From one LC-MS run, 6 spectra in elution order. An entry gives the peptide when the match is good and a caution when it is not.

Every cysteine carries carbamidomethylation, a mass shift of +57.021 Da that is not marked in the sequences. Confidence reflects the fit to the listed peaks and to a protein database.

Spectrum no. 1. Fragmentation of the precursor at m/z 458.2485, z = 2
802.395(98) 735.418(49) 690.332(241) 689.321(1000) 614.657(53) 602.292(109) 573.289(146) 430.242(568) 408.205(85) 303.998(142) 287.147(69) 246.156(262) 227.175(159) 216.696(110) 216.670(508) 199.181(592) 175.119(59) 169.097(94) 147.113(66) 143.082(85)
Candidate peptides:
1. IISGDPTGR	confident
Formula: C38H66N12O14 | Error: +0.3 ppm | Matched intensity: 55% | Source protein: Cadherin-2 (cdh2, Q90275) | Species: Danio rerio | Precursor neutral mass: 914.482 Da | Residues the ladder does not order: G4-D5, P6-G8
Fragment assignments:
802.395(98)(?) 735.418(49)(?) 690.332(241)(?) 689.321(1000)(y7+) 614.657(53)(?) 602.292(109)(y6+) 573.289(146)(?) 430.242(568)(y4+) 408.205(85)(?) 303.998(142)(?) 287.147(69)(?) 246.156(262)(?) 227.175(159)(b2+) 216.696(110)(?) 216.670(508)(?) 199.181(592)(a2+) 175.119(59)(y1+) 169.097(94)(?) 147.113(66)(?) 143.082(85)(?)

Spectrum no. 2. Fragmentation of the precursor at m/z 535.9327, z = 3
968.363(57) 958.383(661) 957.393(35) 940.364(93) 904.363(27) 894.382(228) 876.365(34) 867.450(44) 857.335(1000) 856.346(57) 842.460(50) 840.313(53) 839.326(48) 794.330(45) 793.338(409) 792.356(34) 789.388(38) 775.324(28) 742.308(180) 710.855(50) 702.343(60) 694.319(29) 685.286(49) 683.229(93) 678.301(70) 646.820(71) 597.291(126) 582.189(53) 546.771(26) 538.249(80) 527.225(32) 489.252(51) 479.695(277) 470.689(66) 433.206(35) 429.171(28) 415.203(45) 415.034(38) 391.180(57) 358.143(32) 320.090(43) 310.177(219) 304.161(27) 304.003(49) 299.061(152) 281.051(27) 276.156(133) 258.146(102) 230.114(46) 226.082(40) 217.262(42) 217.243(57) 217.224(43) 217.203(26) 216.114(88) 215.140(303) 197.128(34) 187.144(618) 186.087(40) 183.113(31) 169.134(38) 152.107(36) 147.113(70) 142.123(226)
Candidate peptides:
1. ANQVTDESLESTRR	probable
Formula: C63H108N22O27 | Error: +0.5 ppm | Matched intensity: 7% | Source protein: Synaptosomal-associated protein (snap23.1, A0A8M2B5L7) | Species: Danio rerio | Precursor neutral mass: 1604.776 Da | Residues the ladder does not order: A1-N2, E7-R14
Fragment assignments:
968.363(57)(?) 958.383(661)(?) 957.393(35)(?) 940.364(93)(?) 904.363(27)(?) 894.382(228)(?) 876.365(34)(?) 867.450(44)(?) 857.335(1000)(?) 856.346(57)(?) 842.460(50)(?) 840.313(53)(?) 839.326(48)(?) 794.330(45)(?) 793.338(409)(?) 792.356(34)(?) 789.388(38)(?) 775.324(28)(?) 742.308(180)(?) 710.855(50)(y12++) 702.343(60)(y12-NH3++) 694.319(29)(?) 685.286(49)(?) 683.229(93)(?) 678.301(70)(?) 646.820(71)(y11++) 597.291(126)(y10++) 582.189(53)(?) 546.771(26)(y9++) 538.249(80)(y9-NH3++) 527.225(32)(?) 489.252(51)(y8++) 479.695(277)(?) 470.689(66)(?) 433.206(35)(?) 429.171(28)(?) 415.203(45)(?) 415.034(38)(?) 391.180(57)(?) 358.143(32)(?) 320.090(43)(?) 310.177(219)(?) 304.161(27)(?) 304.003(49)(?) 299.061(152)(?) 281.051(27)(?) 276.156(133)(?) 258.146(102)(?) 230.114(46)(?) 226.082(40)(?) 217.262(42)(?) 217.243(57)(?) 217.224(43)(?) 217.203(26)(?) 216.114(88)(?) 215.140(303)(?) 197.128(34)(?) 187.144(618)(?) 186.087(40)(b2+) 183.113(31)(?) 169.134(38)(?) 152.107(36)(?) 147.113(70)(?) 142.123(226)(?)
Apparently also in the isolation window: ITNGM[Oxidation]FDEK/2 at m/z 535.75, with y1+ 147.11, b2+ 215.14, y2+ 276.16, y3+ 391.18, y5+ 685.29, y6+ 742.31, y7+ 856.35, y8+ 957.39

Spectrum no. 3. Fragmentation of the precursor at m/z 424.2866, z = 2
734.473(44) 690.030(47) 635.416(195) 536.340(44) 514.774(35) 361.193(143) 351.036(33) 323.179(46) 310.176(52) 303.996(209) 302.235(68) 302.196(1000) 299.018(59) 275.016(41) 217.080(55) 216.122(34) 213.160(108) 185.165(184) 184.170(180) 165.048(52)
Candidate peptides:
1. IVVLLYK	possible
2. LVVLLYK	possible
Precursor neutral mass: 846.559 Da
Fragment assignments (first sequence):
734.473(44)(y6+) 690.030(47)(?) 635.416(195)(y5+) 536.340(44)(y4+) 514.774(35)(?) 361.193(143)(?) 351.036(33)(?) 323.179(46)(?) 310.176(52)(y2+) 303.996(209)(?) 302.235(68)(?) 302.196(1000)(?) 299.018(59)(?) 275.016(41)(?) 217.080(55)(?) 216.122(34)(?) 213.160(108)(b2+) 185.165(184)(a2+) 184.170(180)(?) 165.048(52)(?)

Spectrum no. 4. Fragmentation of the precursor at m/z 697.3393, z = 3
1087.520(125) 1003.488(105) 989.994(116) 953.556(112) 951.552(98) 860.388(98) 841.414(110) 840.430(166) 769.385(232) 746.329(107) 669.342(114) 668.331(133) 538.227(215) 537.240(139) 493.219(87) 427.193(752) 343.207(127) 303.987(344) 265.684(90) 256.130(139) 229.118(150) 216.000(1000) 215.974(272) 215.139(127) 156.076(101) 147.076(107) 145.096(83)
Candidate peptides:
1. SSVQTAGDLVEYATIQPSSH	probable
Formula: C89H140N24O34 | Error: -0.1 ppm | Matched intensity: 52% | Source protein: Nectin 1b isoform X8 (nectin1b, A0AC58HTF9) | Species: Danio rerio | Precursor neutral mass: 2088.996 Da | Residues the ladder does not order: S1-D8, L9-E11, I15-Q16, P17-S19
Fragment assignments:
1087.520(125)(b11+) 1003.488(105)(y9+) 989.994(116)(?) 953.556(112)(?) 951.552(98)(?) 860.388(98)(?) 841.414(110)(b9-H2O+) 840.430(166)(y8+) 769.385(232)(y7+) 746.329(107)(b8+) 669.342(114)(?) 668.331(133)(y6+) 538.227(215)(y5-NH3+) 537.240(139)(y5-H2O+) 493.219(87)(?) 427.193(752)(y4+) 343.207(127)(?) 303.987(344)(?) 265.684(90)(?) 256.130(139)(b3-H2O+) 229.118(150)(int. DL) 216.000(1000)(?) 215.974(272)(?) 215.139(127)(int. TI) 156.076(101)(y1+) 147.076(107)(a2+) 145.096(83)(?)

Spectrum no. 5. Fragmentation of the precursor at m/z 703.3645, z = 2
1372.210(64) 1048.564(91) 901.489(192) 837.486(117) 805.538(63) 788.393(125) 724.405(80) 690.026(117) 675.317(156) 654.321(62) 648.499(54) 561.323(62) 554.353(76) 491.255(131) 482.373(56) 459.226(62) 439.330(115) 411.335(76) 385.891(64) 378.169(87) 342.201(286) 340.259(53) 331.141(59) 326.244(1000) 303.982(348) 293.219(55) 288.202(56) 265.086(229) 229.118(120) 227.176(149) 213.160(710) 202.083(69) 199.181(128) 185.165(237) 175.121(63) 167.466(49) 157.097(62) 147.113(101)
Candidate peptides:
1. GVNSFLIFM[Oxidation]AYK	probable
Formula: C67H100N14O17S | Error: +2.3 ppm | Matched intensity: 16% | Source protein: Dihydropyrimidinase-related protein 4 isoform X1 (dpysl4, A0A8M9Q8F2) | Species: Danio rerio | Precursor neutral mass: 1404.714 Da | Residues the ladder does not order: G1-V2, N3-S4, F8-Y11
Fragment assignments:
1372.210(64)(?) 1048.564(91)(y8+) 901.489(192)(y7+) 837.486(117)(y7-CH4SO+) 805.538(63)(?) 788.393(125)(y6+) 724.405(80)(y6-CH4SO+) 690.026(117)(?) 675.317(156)(y5+) 654.321(62)(?) 648.499(54)(?) 561.323(62)(?) 554.353(76)(?) 491.255(131)(?) 482.373(56)(?) 459.226(62)(?) 439.330(115)(?) 411.335(76)(?) 385.891(64)(?) 378.169(87)(?) 342.201(286)(?) 340.259(53)(?) 331.141(59)(?) 326.244(1000)(?) 303.982(348)(?) 293.219(55)(?) 288.202(56)(?) 265.086(229)(?) 229.118(120)(?) 227.176(149)(?) 213.160(710)(?) 202.083(69)(?) 199.181(128)(?) 185.165(237)(?) 175.121(63)(?) 167.466(49)(?) 157.097(62)(b2+) 147.113(101)(y1+)

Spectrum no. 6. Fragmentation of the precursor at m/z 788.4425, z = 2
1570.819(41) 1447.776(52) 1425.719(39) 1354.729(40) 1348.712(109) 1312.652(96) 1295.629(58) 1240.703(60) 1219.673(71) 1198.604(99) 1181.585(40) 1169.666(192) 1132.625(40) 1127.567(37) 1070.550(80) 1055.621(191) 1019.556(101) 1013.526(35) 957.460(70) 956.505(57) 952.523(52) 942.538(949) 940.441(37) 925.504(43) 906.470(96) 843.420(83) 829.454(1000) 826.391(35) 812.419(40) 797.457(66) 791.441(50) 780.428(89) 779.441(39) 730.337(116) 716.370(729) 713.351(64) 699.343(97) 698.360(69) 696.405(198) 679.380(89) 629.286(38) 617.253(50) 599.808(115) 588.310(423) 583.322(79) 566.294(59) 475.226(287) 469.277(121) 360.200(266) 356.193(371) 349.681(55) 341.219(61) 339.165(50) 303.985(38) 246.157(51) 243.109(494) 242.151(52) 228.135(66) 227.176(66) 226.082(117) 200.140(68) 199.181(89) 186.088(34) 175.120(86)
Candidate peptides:
1. KVESLLDEINFLR	probable
Formula: C71H118N18O22 | Error: +2.3 ppm | Matched intensity: 7% | Precursor neutral mass: 1574.870 Da | Residues the ladder does not order: E8-L12
Fragment assignments:
1570.819(41)(?) 1447.776(52)(y12+) 1425.719(39)(?) 1354.729(40)(?) 1348.712(109)(y11+) 1312.652(96)(?) 1295.629(58)(?) 1240.703(60)(?) 1219.673(71)(y10+) 1198.604(99)(?) 1181.585(40)(?) 1169.666(192)(?) 1132.625(40)(y9+) 1127.567(37)(?) 1070.550(80)(?) 1055.621(191)(?) 1019.556(101)(y8+) 1013.526(35)(?) 957.460(70)(?) 956.505(57)(?) 952.523(52)(?) 942.538(949)(?) 940.441(37)(?) 925.504(43)(?) 906.470(96)(y7+) 843.420(83)(?) 829.454(1000)(?) 826.391(35)(?) 812.419(40)(?) 797.457(66)(?) 791.441(50)(y6+) 780.428(89)(?) 779.441(39)(p-H2O++) 730.337(116)(?) 716.370(729)(?) 713.351(64)(?) 699.343(97)(?) 698.360(69)(?) 696.405(198)(?) 679.380(89)(?) 629.286(38)(?) 617.253(50)(?) 599.808(115)(?) 588.310(423)(?) 583.322(79)(?) 566.294(59)(?) 475.226(287)(?) 469.277(121)(?) 360.200(266)(?) 356.193(371)(?) 349.681(55)(?) 341.219(61)(?) 339.165(50)(?) 303.985(38)(?) 246.157(51)(?) 243.109(494)(?) 242.151(52)(?) 228.135(66)(?) 227.176(66)(?) 226.082(117)(?) 200.140(68)(?) 199.181(89)(?) 186.088(34)(?) 175.120(86)(y1+)

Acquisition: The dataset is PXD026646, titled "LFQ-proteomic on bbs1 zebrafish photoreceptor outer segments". Source species: Danio rerio. Experimental condition: material: photoreceptor outer segments (retina); genotype: bbs1 knockout; time: adult, 5 months; extract: sucrose gradient enriched outer segments. The digestion used trypsin. Fragmentation was carried out by HCD, with Q Exactive HF as the instrument.